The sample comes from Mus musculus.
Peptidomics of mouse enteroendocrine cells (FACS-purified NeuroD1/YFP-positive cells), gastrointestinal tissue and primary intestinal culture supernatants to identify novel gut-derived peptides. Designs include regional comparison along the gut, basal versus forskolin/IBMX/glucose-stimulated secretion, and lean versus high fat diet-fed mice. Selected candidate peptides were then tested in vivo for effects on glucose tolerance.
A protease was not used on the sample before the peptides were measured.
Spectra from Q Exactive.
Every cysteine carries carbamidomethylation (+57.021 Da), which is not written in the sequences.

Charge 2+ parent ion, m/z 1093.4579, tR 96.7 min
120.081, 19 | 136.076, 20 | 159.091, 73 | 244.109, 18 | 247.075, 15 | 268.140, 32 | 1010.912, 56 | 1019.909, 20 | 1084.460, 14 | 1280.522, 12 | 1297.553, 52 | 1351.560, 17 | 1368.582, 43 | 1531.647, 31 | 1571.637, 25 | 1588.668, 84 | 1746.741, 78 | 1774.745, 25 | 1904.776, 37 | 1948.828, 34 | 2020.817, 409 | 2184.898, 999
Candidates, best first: {"[Gln->pyro-Glu]-QRPRMEEEEEAYGWMDF": "90%"}
Calculated monoisotopic mass: 2184.8881 Da
Precursor error: +6.0 ppm
Share of listed intensity explained: 44%
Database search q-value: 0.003
Species: Mus musculus
Order not fixed by the main ion series: Q1-R2, P3-E10, M15-D16
Explained peaks: imm F (120.08), imm Y (136.08), imm W (159.09), int(GW) (244.11), int(MD) (247.08), b2 (268.14), b16^2 (1010.91), b10-NH3 (1280.52), b10 (1297.55), b11-NH3 (1351.56), b11 (1368.58), b12 (1531.65), b13-NH3 (1571.64), b13 (1588.67), b14 (1774.75), b16 (2020.82)